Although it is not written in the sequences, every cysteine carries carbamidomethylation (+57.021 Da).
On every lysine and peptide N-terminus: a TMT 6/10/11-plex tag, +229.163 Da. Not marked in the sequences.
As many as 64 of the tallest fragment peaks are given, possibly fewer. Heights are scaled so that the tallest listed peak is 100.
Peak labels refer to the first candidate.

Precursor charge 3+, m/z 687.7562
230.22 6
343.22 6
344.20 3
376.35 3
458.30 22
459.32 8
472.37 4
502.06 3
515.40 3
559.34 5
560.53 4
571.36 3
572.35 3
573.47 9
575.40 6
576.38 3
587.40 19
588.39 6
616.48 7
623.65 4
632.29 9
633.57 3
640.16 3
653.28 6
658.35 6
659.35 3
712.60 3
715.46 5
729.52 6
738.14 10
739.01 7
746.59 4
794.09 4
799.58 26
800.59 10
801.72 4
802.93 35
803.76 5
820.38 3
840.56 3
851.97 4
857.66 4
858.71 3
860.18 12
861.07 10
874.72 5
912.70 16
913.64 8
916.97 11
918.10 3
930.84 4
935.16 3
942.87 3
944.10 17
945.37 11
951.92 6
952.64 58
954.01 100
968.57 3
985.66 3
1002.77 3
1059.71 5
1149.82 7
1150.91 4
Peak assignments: 633.57 is y3 | 746.59 is y4 | 874.72 is y5 | 1002.77 is y6 | 502.06 is y6++ | 1149.82 is y7 | 575.40 is y7++ | 632.29 is y8++ | 738.14 is y10++ | 802.93 is y11++ | 860.18 is y12++ | 343.22 is b1 | 458.30 is b2 | 587.40 is b3 | 799.58 is b5 | 912.70 is b6 | 1059.71 is b7 | 944.10 is b12++ | 515.40 is y2-NH3 | 616.48 is y3-NH3 | 857.66 is y5-NH3 | 559.34 is a3 | 459.32 is b2 isotope | 588.39 is b3 isotope | 800.59 is b5 isotope | 913.64 is b6 isotope | 1150.91 is y7 isotope
Proposed sequence: LDEVIIFQQLTKR
Assignment confidence: 0.99
Modifications: only the fixed ones
Elemental formula: C89[13C]8H163N21[15N]2O25
Matched intensity: 45%
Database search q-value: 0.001
Observed mass: 2060.247 Da

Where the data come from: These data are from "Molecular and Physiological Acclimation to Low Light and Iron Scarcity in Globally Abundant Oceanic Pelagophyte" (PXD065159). Organism(s): Pelagomonas calceolata. Protein digestion was performed with trypsin. The fragmentation method was CID, and the measurements were made on LTQ Orbitrap Velos. Fragment m/z values are accurate only to about 0.5.